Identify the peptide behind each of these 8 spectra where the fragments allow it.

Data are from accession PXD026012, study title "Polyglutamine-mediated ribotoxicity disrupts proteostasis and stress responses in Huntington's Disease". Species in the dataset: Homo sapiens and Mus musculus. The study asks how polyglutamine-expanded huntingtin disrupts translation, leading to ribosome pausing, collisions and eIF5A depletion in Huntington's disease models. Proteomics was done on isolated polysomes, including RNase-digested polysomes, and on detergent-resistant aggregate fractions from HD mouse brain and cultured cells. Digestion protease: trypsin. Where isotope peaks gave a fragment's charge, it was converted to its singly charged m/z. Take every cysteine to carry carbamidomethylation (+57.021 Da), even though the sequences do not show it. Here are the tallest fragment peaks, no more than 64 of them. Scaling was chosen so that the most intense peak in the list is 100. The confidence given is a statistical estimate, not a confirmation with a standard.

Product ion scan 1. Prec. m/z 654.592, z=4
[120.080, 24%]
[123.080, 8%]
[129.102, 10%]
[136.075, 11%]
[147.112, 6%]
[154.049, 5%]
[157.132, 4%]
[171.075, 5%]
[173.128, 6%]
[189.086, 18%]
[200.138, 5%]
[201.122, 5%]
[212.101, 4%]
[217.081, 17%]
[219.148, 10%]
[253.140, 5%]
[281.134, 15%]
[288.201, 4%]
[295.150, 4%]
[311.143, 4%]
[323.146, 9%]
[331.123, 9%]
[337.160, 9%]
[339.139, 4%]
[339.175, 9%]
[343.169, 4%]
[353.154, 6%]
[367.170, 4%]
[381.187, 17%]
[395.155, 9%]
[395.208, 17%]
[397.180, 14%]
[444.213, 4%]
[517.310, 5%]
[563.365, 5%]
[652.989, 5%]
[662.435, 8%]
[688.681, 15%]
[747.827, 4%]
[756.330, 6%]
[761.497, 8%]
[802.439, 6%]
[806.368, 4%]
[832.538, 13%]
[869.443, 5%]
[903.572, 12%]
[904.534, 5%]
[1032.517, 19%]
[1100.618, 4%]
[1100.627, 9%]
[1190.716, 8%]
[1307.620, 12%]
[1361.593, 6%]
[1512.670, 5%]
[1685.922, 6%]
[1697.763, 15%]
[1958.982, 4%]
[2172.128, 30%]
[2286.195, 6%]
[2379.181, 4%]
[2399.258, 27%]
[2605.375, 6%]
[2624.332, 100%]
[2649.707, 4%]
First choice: SENLGQGDKADYFSTVAAVVFLRK
Certainty: good, 90%
Runners-up: n/a
Modifications: none; Chemical formula: C117H183N31O37; Calculated mass: 2614.3391 Da; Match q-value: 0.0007; Neutral mass: 2614.339 Da
Fragment ions:
[120.080, 24%] (F immonium)
[123.080, 8%] (n/a)
[129.102, 10%] (y1-H2O)
[136.075, 11%] (Y immonium)
[147.112, 6%] (y1)
[154.049, 5%] (n/a)
[157.132, 4%] (n/a)
[171.075, 5%] (n/a)
[173.128, 6%] (n/a)
[189.086, 18%] (a2)
[200.138, 5%] (y3-NH3 2+)
[201.122, 5%] (n/a)
[212.101, 4%] (n/a)
[217.081, 17%] (b2)
[219.148, 10%] (n/a)
[253.140, 5%] (n/a)
[281.134, 15%] (n/a)
[288.201, 4%] (n/a)
[295.150, 4%] (n/a)
[311.143, 4%] (n/a)
[323.146, 9%] (n/a)
[331.123, 9%] (b3)
[337.160, 9%] (n/a)
[339.139, 4%] (n/a)
[339.175, 9%] (n/a)
[343.169, 4%] (n/a)
[353.154, 6%] (n/a)
[367.170, 4%] (n/a)
[381.187, 17%] (n/a)
[395.155, 9%] (n/a)
[395.208, 17%] (n/a)
[397.180, 14%] (n/a)
[444.213, 4%] (b4)
[517.310, 5%] (n/a)
[563.365, 5%] (y4)
[652.989, 5%] (n/a)
[662.435, 8%] (y5)
[688.681, 15%] (n/a)
[747.827, 4%] (b14-H2O 2+)
[756.330, 6%] (n/a)
[761.497, 8%] (y6)
[802.439, 6%] (n/a)
[806.368, 4%] (n/a)
[832.538, 13%] (y7)
[869.443, 5%] (n/a)
[903.572, 12%] (y8)
[904.534, 5%] (n/a)
[1032.517, 19%] (n/a)
[1100.618, 4%] (n/a)
[1100.627, 9%] (n/a)
[1190.716, 8%] (y11)
[1307.620, 12%] (n/a)
[1361.593, 6%] (n/a)
[1512.670, 5%] (b14)
[1685.922, 6%] (n/a)
[1697.763, 15%] (n/a)
[1958.982, 4%] (n/a)
[2172.128, 30%] (y20)
[2286.195, 6%] (n/a)
[2379.181, 4%] (n/a)
[2399.258, 27%] (y22)
[2605.375, 6%] (n/a)
[2624.332, 100%] (n/a)
[2649.707, 4%] (n/a)

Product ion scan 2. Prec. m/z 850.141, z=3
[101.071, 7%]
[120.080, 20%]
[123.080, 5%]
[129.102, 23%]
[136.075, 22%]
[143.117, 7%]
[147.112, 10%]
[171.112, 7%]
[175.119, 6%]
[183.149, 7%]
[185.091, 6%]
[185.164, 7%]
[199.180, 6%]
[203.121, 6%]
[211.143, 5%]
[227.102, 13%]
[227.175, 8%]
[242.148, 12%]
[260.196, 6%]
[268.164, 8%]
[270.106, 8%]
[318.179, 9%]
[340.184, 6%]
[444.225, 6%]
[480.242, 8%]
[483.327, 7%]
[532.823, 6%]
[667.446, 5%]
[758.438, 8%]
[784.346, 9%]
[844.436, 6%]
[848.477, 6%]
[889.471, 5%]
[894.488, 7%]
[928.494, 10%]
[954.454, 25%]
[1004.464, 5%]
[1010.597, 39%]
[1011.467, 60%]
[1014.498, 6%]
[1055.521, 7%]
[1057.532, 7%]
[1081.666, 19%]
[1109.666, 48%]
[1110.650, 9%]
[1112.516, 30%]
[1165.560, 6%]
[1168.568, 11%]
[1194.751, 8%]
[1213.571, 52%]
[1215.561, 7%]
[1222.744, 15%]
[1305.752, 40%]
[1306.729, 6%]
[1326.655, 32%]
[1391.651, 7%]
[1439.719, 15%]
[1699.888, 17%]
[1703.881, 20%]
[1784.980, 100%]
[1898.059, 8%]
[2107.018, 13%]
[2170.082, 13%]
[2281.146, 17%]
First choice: IQKILATGANVILTTGGIDDMYLK
Certainty: firm, 99%
Runners-up: n/a
Modifications: none; Chemical formula: C114H194N28O35S; Calculated mass: 2547.3982 Da; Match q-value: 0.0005; Neutral mass: 2547.401 Da
Fragment ions:
[101.071, 7%] (Q immonium)
[120.080, 20%] (n/a)
[123.080, 5%] (n/a)
[129.102, 23%] (y1-H2O)
[136.075, 22%] (Y immonium)
[143.117, 7%] (internal GI-CO)
[147.112, 10%] (y1)
[171.112, 7%] (internal GI)
[175.119, 6%] (n/a)
[183.149, 7%] (n/a)
[185.091, 6%] (n/a)
[185.164, 7%] (n/a)
[199.180, 6%] (internal IL-CO)
[203.121, 6%] (n/a)
[211.143, 5%] (n/a)
[227.102, 13%] (n/a)
[227.175, 8%] (internal IL)
[242.148, 12%] (b2)
[260.196, 6%] (y2)
[268.164, 8%] (n/a)
[270.106, 8%] (n/a)
[318.179, 9%] (n/a)
[340.184, 6%] (n/a)
[444.225, 6%] (n/a)
[480.242, 8%] (n/a)
[483.327, 7%] (b4)
[532.823, 6%] (n/a)
[667.446, 5%] (b6)
[758.438, 8%] (n/a)
[784.346, 9%] (y6)
[844.436, 6%] (n/a)
[848.477, 6%] (n/a)
[889.471, 5%] (n/a)
[894.488, 7%] (n/a)
[928.494, 10%] (n/a)
[954.454, 25%] (y8)
[1004.464, 5%] (n/a)
[1010.597, 39%] (b10)
[1011.467, 60%] (y9)
[1014.498, 6%] (n/a)
[1055.521, 7%] (n/a)
[1057.532, 7%] (n/a)
[1081.666, 19%] (a11)
[1109.666, 48%] (b11)
[1110.650, 9%] (n/a)
[1112.516, 30%] (y10)
[1165.560, 6%] (n/a)
[1168.568, 11%] (n/a)
[1194.751, 8%] (a12)
[1213.571, 52%] (y11)
[1215.561, 7%] (n/a)
[1222.744, 15%] (b12)
[1305.752, 40%] (n/a)
[1306.729, 6%] (n/a)
[1326.655, 32%] (y12)
[1391.651, 7%] (n/a)
[1439.719, 15%] (n/a)
[1699.888, 17%] (n/a)
[1703.881, 20%] (n/a)
[1784.980, 100%] (n/a)
[1898.059, 8%] (n/a)
[2107.018, 13%] (n/a)
[2170.082, 13%] (n/a)
[2281.146, 17%] (n/a)

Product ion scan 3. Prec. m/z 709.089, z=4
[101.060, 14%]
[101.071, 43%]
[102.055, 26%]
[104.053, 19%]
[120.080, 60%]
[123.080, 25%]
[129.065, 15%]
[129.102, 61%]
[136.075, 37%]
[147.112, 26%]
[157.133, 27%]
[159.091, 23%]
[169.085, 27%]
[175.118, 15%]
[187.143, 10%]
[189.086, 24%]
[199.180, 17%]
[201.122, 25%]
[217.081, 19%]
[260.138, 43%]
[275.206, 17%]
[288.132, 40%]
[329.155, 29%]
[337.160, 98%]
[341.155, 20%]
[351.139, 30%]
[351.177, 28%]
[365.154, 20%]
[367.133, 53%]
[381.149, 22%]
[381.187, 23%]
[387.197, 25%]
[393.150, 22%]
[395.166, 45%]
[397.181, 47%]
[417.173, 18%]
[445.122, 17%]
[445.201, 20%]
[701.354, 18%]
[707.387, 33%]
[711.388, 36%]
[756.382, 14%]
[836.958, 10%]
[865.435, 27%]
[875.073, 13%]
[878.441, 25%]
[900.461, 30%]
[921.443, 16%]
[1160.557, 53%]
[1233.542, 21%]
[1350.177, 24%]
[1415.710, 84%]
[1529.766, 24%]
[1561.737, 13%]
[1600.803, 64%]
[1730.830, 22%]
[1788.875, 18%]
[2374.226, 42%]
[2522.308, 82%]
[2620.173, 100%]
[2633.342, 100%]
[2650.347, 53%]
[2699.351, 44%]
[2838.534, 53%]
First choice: TWELANNM[+15.9949]QEAQSIDEIYKYDKK
Certainty: good, 90%
Runners-up: n/a
Modifications: oxidation on M8; Chemical formula: C124H189N31O43S; Calculated mass: 2832.3276 Da; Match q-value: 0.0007; Neutral mass: 2832.327 Da
Fragment ions:
[101.060, 14%] (n/a)
[101.071, 43%] (Q immonium)
[102.055, 26%] (E immonium)
[104.053, 19%] (M immonium)
[120.080, 60%] (n/a)
[123.080, 25%] (n/a)
[129.065, 15%] (n/a)
[129.102, 61%] (y1-H2O)
[136.075, 37%] (Y immonium)
[147.112, 26%] (y1)
[157.133, 27%] (n/a)
[159.091, 23%] (W immonium)
[169.085, 27%] (n/a)
[175.118, 15%] (n/a)
[187.143, 10%] (n/a)
[189.086, 24%] (n/a)
[199.180, 17%] (n/a)
[201.122, 25%] (n/a)
[217.081, 19%] (n/a)
[260.138, 43%] (a2)
[275.206, 17%] (y2)
[288.132, 40%] (b2)
[329.155, 29%] (n/a)
[337.160, 98%] (n/a)
[341.155, 20%] (n/a)
[351.139, 30%] (n/a)
[351.177, 28%] (n/a)
[365.154, 20%] (n/a)
[367.133, 53%] (n/a)
[381.149, 22%] (n/a)
[381.187, 23%] (n/a)
[387.197, 25%] (n/a)
[393.150, 22%] (n/a)
[395.166, 45%] (n/a)
[397.181, 47%] (n/a)
[417.173, 18%] (b3)
[445.122, 17%] (n/a)
[445.201, 20%] (n/a)
[701.354, 18%] (y11 2+)
[707.387, 33%] (n/a)
[711.388, 36%] (n/a)
[756.382, 14%] (y12-H2O 2+)
[836.958, 10%] (n/a)
[865.435, 27%] (y14 2+)
[875.073, 13%] (n/a)
[878.441, 25%] (n/a)
[900.461, 30%] (n/a)
[921.443, 16%] (n/a)
[1160.557, 53%] (n/a)
[1233.542, 21%] (n/a)
[1350.177, 24%] (n/a)
[1415.710, 84%] (n/a)
[1529.766, 24%] (y12)
[1561.737, 13%] (n/a)
[1600.803, 64%] (y13)
[1730.830, 22%] (n/a)
[1788.875, 18%] (n/a)
[2374.226, 42%] (n/a)
[2522.308, 82%] (n/a)
[2620.173, 100%] (n/a)
[2633.342, 100%] (n/a)
[2650.347, 53%] (n/a)
[2699.351, 44%] (n/a)
[2838.534, 53%] (n/a)

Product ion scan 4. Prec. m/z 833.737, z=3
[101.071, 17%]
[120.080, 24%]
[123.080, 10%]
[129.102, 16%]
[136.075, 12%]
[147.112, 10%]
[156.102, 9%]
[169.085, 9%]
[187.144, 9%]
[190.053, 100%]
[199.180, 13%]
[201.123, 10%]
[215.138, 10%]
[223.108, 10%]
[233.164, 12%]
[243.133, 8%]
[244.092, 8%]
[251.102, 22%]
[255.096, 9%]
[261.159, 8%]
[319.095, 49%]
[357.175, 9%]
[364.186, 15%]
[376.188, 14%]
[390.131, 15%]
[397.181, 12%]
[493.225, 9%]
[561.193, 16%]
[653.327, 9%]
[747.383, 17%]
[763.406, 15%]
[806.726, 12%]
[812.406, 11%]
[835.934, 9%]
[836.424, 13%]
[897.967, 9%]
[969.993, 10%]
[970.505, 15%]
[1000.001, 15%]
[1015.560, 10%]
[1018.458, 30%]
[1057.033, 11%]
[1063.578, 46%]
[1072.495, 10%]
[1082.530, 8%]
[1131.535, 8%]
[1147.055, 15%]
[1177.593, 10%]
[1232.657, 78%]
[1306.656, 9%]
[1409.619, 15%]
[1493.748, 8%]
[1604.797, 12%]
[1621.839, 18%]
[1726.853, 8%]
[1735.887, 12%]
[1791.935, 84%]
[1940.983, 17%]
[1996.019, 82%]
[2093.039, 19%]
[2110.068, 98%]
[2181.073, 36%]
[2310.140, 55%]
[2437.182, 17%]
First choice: [+42.0106]-M[+15.9949]EANGFGLQNFPELKNDTFLR
Certainty: good, 90%
Runners-up: n/a
Modifications: acetylation on the N-terminus and oxidation on M1; Chemical formula: C111H167N29O35S; Calculated mass: 2498.1900 Da; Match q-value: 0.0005; Neutral mass: 2498.189 Da
Fragment ions:
[101.071, 17%] (Q immonium)
[120.080, 24%] (F immonium)
[123.080, 10%] (n/a)
[129.102, 16%] (n/a)
[136.075, 12%] (n/a)
[147.112, 10%] (n/a)
[156.102, 9%] (n/a)
[169.085, 9%] (n/a)
[187.144, 9%] (n/a)
[190.053, 100%] (b1)
[199.180, 13%] (n/a)
[201.123, 10%] (n/a)
[215.138, 10%] (internal EL-CO)
[223.108, 10%] (n/a)
[233.164, 12%] (internal FL-CO)
[243.133, 8%] (internal EL)
[244.092, 8%] (n/a)
[251.102, 22%] (n/a)
[255.096, 9%] (b2-CH4SO)
[261.159, 8%] (internal FL)
[319.095, 49%] (b2)
[357.175, 9%] (n/a)
[364.186, 15%] (n/a)
[376.188, 14%] (n/a)
[390.131, 15%] (b3)
[397.181, 12%] (n/a)
[493.225, 9%] (n/a)
[561.193, 16%] (b5)
[653.327, 9%] (n/a)
[747.383, 17%] (y12 2+)
[763.406, 15%] (n/a)
[806.726, 12%] (n/a)
[812.406, 11%] (prec-CH4SO 3+)
[835.934, 9%] (n/a)
[836.424, 13%] (n/a)
[897.967, 9%] (n/a)
[969.993, 10%] (y16 2+)
[970.505, 15%] (n/a)
[1000.001, 15%] (n/a)
[1015.560, 10%] (n/a)
[1018.458, 30%] (n/a)
[1057.033, 11%] (n/a)
[1063.578, 46%] (n/a)
[1072.495, 10%] (n/a)
[1082.530, 8%] (y19-NH3 2+)
[1131.535, 8%] (n/a)
[1147.055, 15%] (y20-NH3 2+)
[1177.593, 10%] (n/a)
[1232.657, 78%] (y10)
[1306.656, 9%] (n/a)
[1409.619, 15%] (n/a)
[1493.748, 8%] (y12)
[1604.797, 12%] (y13-NH3)
[1621.839, 18%] (y13)
[1726.853, 8%] (n/a)
[1735.887, 12%] (n/a)
[1791.935, 84%] (y15)
[1940.983, 17%] (n/a)
[1996.019, 82%] (y17)
[2093.039, 19%] (y18-NH3)
[2110.068, 98%] (y18)
[2181.073, 36%] (y19)
[2310.140, 55%] (y20)
[2437.182, 17%] (n/a)

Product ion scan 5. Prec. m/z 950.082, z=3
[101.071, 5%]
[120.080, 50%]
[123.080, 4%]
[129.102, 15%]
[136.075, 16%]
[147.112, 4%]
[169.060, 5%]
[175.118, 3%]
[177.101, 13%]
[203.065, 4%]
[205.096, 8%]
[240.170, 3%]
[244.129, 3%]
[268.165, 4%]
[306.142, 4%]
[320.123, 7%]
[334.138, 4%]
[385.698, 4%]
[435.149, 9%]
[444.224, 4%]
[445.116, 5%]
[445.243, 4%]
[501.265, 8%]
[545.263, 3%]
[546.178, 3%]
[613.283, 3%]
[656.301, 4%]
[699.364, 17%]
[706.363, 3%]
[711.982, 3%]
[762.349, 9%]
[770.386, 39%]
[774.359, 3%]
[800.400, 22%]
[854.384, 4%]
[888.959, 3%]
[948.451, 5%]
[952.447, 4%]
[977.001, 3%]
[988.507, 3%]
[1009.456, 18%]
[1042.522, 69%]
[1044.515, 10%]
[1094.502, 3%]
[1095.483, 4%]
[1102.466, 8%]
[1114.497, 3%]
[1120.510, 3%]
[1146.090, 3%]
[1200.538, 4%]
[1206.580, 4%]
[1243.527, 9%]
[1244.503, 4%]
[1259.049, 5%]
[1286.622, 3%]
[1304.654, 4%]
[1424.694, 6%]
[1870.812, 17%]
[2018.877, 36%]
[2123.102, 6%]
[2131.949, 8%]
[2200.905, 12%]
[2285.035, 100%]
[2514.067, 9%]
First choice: [+42.0106]-SGFDDPGIFYSDSFGGDPGAEEGQARK
Certainty: good, 90%
Runners-up: n/a
Modifications: acetylation on the N-terminus; Chemical formula: C124H174N32O46; Calculated mass: 2847.2260 Da; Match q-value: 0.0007; Neutral mass: 2847.224 Da
Fragment ions:
[101.071, 5%] (Q immonium)
[120.080, 50%] (F immonium)
[123.080, 4%] (n/a)
[129.102, 15%] (y1-H2O)
[136.075, 16%] (Y immonium)
[147.112, 4%] (y1)
[169.060, 5%] (b2-H2O)
[175.118, 3%] (n/a)
[177.101, 13%] (internal GF-CO)
[203.065, 4%] (internal SD)
[205.096, 8%] (internal GF)
[240.170, 3%] (n/a)
[244.129, 3%] (n/a)
[268.165, 4%] (internal PGI)
[306.142, 4%] (a3)
[320.123, 7%] (internal GFD)
[334.138, 4%] (b3)
[385.698, 4%] (n/a)
[435.149, 9%] (internal GFDD)
[444.224, 4%] (n/a)
[445.116, 5%] (n/a)
[445.243, 4%] (n/a)
[501.265, 8%] (n/a)
[545.263, 3%] (n/a)
[546.178, 3%] (b5-H2O)
[613.283, 3%] (n/a)
[656.301, 4%] (n/a)
[699.364, 17%] (n/a)
[706.363, 3%] (n/a)
[711.982, 3%] (n/a)
[762.349, 9%] (n/a)
[770.386, 39%] (n/a)
[774.359, 3%] (n/a)
[800.400, 22%] (n/a)
[854.384, 4%] (y17 2+)
[888.959, 3%] (n/a)
[948.451, 5%] (n/a)
[952.447, 4%] (n/a)
[977.001, 3%] (n/a)
[988.507, 3%] (n/a)
[1009.456, 18%] (n/a)
[1042.522, 69%] (y10)
[1044.515, 10%] (n/a)
[1094.502, 3%] (y21 2+)
[1095.483, 4%] (n/a)
[1102.466, 8%] (n/a)
[1114.497, 3%] (n/a)
[1120.510, 3%] (n/a)
[1146.090, 3%] (n/a)
[1200.538, 4%] (y23 2+)
[1206.580, 4%] (n/a)
[1243.527, 9%] (n/a)
[1244.503, 4%] (n/a)
[1259.049, 5%] (n/a)
[1286.622, 3%] (n/a)
[1304.654, 4%] (n/a)
[1424.694, 6%] (n/a)
[1870.812, 17%] (y18)
[2018.877, 36%] (n/a)
[2123.102, 6%] (n/a)
[2131.949, 8%] (n/a)
[2200.905, 12%] (n/a)
[2285.035, 100%] (y22)
[2514.067, 9%] (n/a)

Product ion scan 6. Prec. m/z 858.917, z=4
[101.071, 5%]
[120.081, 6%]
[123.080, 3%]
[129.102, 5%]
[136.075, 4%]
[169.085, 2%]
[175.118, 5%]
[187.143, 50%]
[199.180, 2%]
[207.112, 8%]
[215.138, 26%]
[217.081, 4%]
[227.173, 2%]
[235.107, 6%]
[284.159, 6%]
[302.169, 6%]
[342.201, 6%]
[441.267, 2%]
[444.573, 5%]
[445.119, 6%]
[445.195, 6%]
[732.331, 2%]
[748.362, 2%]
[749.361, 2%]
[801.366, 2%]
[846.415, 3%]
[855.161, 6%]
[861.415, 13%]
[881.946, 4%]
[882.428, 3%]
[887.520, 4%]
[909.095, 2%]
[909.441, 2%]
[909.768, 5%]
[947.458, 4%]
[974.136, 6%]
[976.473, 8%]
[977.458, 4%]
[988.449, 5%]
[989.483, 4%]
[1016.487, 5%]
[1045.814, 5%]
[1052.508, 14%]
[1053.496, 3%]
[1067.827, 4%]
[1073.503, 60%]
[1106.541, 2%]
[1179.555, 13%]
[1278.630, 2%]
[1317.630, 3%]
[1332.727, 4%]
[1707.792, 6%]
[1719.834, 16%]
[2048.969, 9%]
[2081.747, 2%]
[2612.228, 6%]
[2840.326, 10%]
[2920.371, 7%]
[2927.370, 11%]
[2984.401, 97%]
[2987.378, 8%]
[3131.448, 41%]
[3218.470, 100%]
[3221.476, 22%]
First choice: TLSFGSDLNYATREDAPVGPHLQSM[+15.9949]PSEQIR
Certainty: fair, 80%
Runners-up: TLSFGSDLNYATREDAPVGPH[+15.9949]LQSMPSEQIR (speculative, 5%)
Same sequence; the site is what is uncertain.
Neutral mass: 3431.639 Da
Fragment ions for the leading candidate:
[101.071, 5%] (Q immonium)
[120.081, 6%] (F immonium)
[123.080, 3%] (n/a)
[129.102, 5%] (n/a)
[136.075, 4%] (Y immonium)
[169.085, 2%] (n/a)
[175.118, 5%] (y1)
[187.143, 50%] (a2)
[199.180, 2%] (n/a)
[207.112, 8%] (internal SF-CO)
[215.138, 26%] (b2)
[217.081, 4%] (internal SE)
[227.173, 2%] (n/a)
[235.107, 6%] (internal SF)
[284.159, 6%] (b3-H2O)
[302.169, 6%] (b3)
[342.201, 6%] (n/a)
[441.267, 2%] (n/a)
[444.573, 5%] (n/a)
[445.119, 6%] (n/a)
[445.195, 6%] (n/a)
[732.331, 2%] (n/a)
[748.362, 2%] (y13 2+)
[749.361, 2%] (n/a)
[801.366, 2%] (n/a)
[846.415, 3%] (y15 2+)
[855.161, 6%] (n/a)
[861.415, 13%] (n/a)
[881.946, 4%] (y16 2+)
[882.428, 3%] (n/a)
[887.520, 4%] (n/a)
[909.095, 2%] (y24 3+)
[909.441, 2%] (n/a)
[909.768, 5%] (n/a)
[947.458, 4%] (y25 3+)
[974.136, 6%] (n/a)
[976.473, 8%] (y26 3+)
[977.458, 4%] (n/a)
[988.449, 5%] (n/a)
[989.483, 4%] (n/a)
[1016.487, 5%] (n/a)
[1045.814, 5%] (n/a)
[1052.508, 14%] (n/a)
[1053.496, 3%] (n/a)
[1067.827, 4%] (n/a)
[1073.503, 60%] (y29 3+)
[1106.541, 2%] (n/a)
[1179.555, 13%] (n/a)
[1278.630, 2%] (n/a)
[1317.630, 3%] (n/a)
[1332.727, 4%] (n/a)
[1707.792, 6%] (n/a)
[1719.834, 16%] (n/a)
[2048.969, 9%] (n/a)
[2081.747, 2%] (n/a)
[2612.228, 6%] (y23)
[2840.326, 10%] (y25)
[2920.371, 7%] (n/a)
[2927.370, 11%] (y26)
[2984.401, 97%] (y27)
[2987.378, 8%] (n/a)
[3131.448, 41%] (y28)
[3218.470, 100%] (y29)
[3221.476, 22%] (n/a)

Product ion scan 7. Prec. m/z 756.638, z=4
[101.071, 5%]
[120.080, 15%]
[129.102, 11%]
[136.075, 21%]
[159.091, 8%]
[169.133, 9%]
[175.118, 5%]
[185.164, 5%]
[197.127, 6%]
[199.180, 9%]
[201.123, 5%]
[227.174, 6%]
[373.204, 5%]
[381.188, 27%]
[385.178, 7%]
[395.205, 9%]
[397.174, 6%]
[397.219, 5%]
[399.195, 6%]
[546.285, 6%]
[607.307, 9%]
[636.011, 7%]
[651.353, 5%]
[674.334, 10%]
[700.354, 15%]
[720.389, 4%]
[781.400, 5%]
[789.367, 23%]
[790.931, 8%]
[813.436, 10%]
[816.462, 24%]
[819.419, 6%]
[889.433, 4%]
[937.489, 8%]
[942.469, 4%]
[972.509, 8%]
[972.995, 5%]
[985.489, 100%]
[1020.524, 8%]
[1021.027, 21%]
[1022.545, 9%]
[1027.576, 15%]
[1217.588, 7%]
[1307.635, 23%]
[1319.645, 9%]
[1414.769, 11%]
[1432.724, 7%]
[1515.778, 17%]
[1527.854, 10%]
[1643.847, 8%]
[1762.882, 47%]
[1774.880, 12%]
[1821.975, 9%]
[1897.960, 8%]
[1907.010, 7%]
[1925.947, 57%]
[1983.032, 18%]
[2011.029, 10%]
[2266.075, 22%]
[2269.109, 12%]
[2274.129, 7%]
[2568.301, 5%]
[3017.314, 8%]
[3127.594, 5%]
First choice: AMSRPILYSNWLSKDYIPVDQEELR
Certainty: good, 90%
Runners-up: n/a
Modifications: none; Chemical formula: C136H211N35O41S; Calculated mass: 3022.5222 Da; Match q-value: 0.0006; Neutral mass: 3022.523 Da
Fragment ions:
[101.071, 5%] (Q immonium)
[120.080, 15%] (n/a)
[129.102, 11%] (n/a)
[136.075, 21%] (Y immonium)
[159.091, 8%] (W immonium)
[169.133, 9%] (n/a)
[175.118, 5%] (y1)
[185.164, 5%] (n/a)
[197.127, 6%] (n/a)
[199.180, 9%] (n/a)
[201.123, 5%] (n/a)
[227.174, 6%] (n/a)
[373.204, 5%] (n/a)
[381.188, 27%] (n/a)
[385.178, 7%] (n/a)
[395.205, 9%] (n/a)
[397.174, 6%] (n/a)
[397.219, 5%] (n/a)
[399.195, 6%] (n/a)
[546.285, 6%] (y4)
[607.307, 9%] (n/a)
[636.011, 7%] (n/a)
[651.353, 5%] (n/a)
[674.334, 10%] (y5)
[700.354, 15%] (n/a)
[720.389, 4%] (n/a)
[781.400, 5%] (n/a)
[789.367, 23%] (y6)
[790.931, 8%] (n/a)
[813.436, 10%] (n/a)
[816.462, 24%] (n/a)
[819.419, 6%] (n/a)
[889.433, 4%] (n/a)
[937.489, 8%] (n/a)
[942.469, 4%] (n/a)
[972.509, 8%] (n/a)
[972.995, 5%] (n/a)
[985.489, 100%] (y8)
[1020.524, 8%] (n/a)
[1021.027, 21%] (n/a)
[1022.545, 9%] (n/a)
[1027.576, 15%] (n/a)
[1217.588, 7%] (n/a)
[1307.635, 23%] (n/a)
[1319.645, 9%] (b11)
[1414.769, 11%] (n/a)
[1432.724, 7%] (b12)
[1515.778, 17%] (n/a)
[1527.854, 10%] (n/a)
[1643.847, 8%] (n/a)
[1762.882, 47%] (b15)
[1774.880, 12%] (n/a)
[1821.975, 9%] (n/a)
[1897.960, 8%] (a16)
[1907.010, 7%] (n/a)
[1925.947, 57%] (b16)
[1983.032, 18%] (n/a)
[2011.029, 10%] (n/a)
[2266.075, 22%] (n/a)
[2269.109, 12%] (n/a)
[2274.129, 7%] (n/a)
[2568.301, 5%] (n/a)
[3017.314, 8%] (n/a)
[3127.594, 5%] (n/a)

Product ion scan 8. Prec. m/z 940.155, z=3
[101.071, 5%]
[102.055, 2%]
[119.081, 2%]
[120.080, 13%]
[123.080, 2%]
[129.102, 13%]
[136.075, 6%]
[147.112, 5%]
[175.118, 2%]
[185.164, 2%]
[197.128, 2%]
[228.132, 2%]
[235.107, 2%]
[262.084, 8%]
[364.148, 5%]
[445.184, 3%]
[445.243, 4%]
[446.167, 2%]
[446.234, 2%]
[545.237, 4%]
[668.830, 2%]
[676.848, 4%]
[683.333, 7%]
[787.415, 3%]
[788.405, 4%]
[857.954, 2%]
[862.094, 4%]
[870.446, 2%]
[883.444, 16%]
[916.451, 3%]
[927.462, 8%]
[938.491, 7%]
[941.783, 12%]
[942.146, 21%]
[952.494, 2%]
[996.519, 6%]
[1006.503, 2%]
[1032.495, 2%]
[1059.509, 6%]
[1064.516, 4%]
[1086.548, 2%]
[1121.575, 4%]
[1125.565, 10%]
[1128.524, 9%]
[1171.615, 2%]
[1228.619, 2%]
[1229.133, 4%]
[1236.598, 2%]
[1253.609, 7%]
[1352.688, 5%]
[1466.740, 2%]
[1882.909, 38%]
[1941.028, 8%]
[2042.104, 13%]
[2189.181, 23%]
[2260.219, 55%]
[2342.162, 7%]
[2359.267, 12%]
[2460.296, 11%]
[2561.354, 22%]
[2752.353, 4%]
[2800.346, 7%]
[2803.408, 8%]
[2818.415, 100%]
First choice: FSELTSEKLGFAGVVQEISFGTTKDK
Certainty: good, 90%
Runners-up: n/a
Modifications: none; Chemical formula: C127H200N30O42; Calculated mass: 2817.4436 Da; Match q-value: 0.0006; Neutral mass: 2817.443 Da
Fragment ions:
[101.071, 5%] (Q immonium)
[102.055, 2%] (E immonium)
[119.081, 2%] (n/a)
[120.080, 13%] (F immonium)
[123.080, 2%] (n/a)
[129.102, 13%] (y1-H2O)
[136.075, 6%] (n/a)
[147.112, 5%] (y1)
[175.118, 2%] (n/a)
[185.164, 2%] (n/a)
[197.128, 2%] (n/a)
[228.132, 2%] (n/a)
[235.107, 2%] (b2)
[262.084, 8%] (n/a)
[364.148, 5%] (b3)
[445.184, 3%] (n/a)
[445.243, 4%] (n/a)
[446.167, 2%] (n/a)
[446.234, 2%] (n/a)
[545.237, 4%] (n/a)
[668.830, 2%] (n/a)
[676.848, 4%] (y12 2+)
[683.333, 7%] (n/a)
[787.415, 3%] (n/a)
[788.405, 4%] (n/a)
[857.954, 2%] (n/a)
[862.094, 4%] (n/a)
[870.446, 2%] (n/a)
[883.444, 16%] (y8)
[916.451, 3%] (n/a)
[927.462, 8%] (n/a)
[938.491, 7%] (n/a)
[941.783, 12%] (n/a)
[942.146, 21%] (n/a)
[952.494, 2%] (n/a)
[996.519, 6%] (y9)
[1006.503, 2%] (n/a)
[1032.495, 2%] (n/a)
[1059.509, 6%] (n/a)
[1064.516, 4%] (n/a)
[1086.548, 2%] (n/a)
[1121.575, 4%] (n/a)
[1125.565, 10%] (y10)
[1128.524, 9%] (n/a)
[1171.615, 2%] (y22 2+)
[1228.619, 2%] (n/a)
[1229.133, 4%] (n/a)
[1236.598, 2%] (y11-NH3)
[1253.609, 7%] (y11)
[1352.688, 5%] (y12)
[1466.740, 2%] (b14)
[1882.909, 38%] (n/a)
[1941.028, 8%] (n/a)
[2042.104, 13%] (n/a)
[2189.181, 23%] (n/a)
[2260.219, 55%] (n/a)
[2342.162, 7%] (y22)
[2359.267, 12%] (n/a)
[2460.296, 11%] (n/a)
[2561.354, 22%] (n/a)
[2752.353, 4%] (n/a)
[2800.346, 7%] (n/a)
[2803.408, 8%] (n/a)
[2818.415, 100%] (prec)